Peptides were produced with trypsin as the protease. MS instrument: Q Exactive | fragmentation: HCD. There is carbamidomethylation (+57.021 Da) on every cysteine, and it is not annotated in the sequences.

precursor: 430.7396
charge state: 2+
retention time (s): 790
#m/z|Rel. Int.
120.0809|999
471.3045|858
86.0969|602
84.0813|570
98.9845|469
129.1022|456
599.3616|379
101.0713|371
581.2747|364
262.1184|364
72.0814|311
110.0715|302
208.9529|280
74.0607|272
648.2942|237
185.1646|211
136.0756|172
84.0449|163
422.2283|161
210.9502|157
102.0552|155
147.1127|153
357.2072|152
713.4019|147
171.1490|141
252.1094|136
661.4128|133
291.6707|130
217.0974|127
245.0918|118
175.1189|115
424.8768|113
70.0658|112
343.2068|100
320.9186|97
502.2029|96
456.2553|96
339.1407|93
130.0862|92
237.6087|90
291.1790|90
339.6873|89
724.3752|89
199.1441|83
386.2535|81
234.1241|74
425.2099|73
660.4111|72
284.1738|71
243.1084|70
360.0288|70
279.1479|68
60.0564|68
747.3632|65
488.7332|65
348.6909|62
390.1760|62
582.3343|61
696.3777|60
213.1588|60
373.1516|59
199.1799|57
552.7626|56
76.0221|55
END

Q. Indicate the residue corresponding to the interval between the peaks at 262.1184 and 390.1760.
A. Peak-to-peak difference 128.0576; matches glutamine (Q), residue mass 128.0586.

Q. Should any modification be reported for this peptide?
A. Nope.

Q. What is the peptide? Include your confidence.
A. FNQPARK
Assignment confidence: 95%

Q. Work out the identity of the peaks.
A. F immonium (120.0809) | y4+ (471.3045) | K-NH3 immonium (84.0813) | y1-H2O+ (129.1022) | y5+ (599.3616) | Q immonium (101.0713) | b2+ (262.1184) | Q-NH3 immonium (84.0449) | prec-NH3++ (422.2283) | y1+ (147.1127) | y6++ (357.2072) | y6+ (713.4019) | y5-NH3++ (291.6707) | b2-NH3+ (245.0918) | P immonium (70.0658) | y1-NH3+ (130.0862) | a2+ (234.1241) | y6-NH3++ (348.6909) | b3+ (390.1760) | y5-NH3+ (582.3343) | y6-NH3+ (696.3777) | b3-NH3+ (373.1516)

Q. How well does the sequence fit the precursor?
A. Computed m/z 430.7405, giving -2.1 ppm error.

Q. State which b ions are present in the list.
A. b2 and b3.

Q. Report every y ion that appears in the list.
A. y1, y4, y5 and y6.

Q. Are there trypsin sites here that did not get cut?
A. 1 (after R6).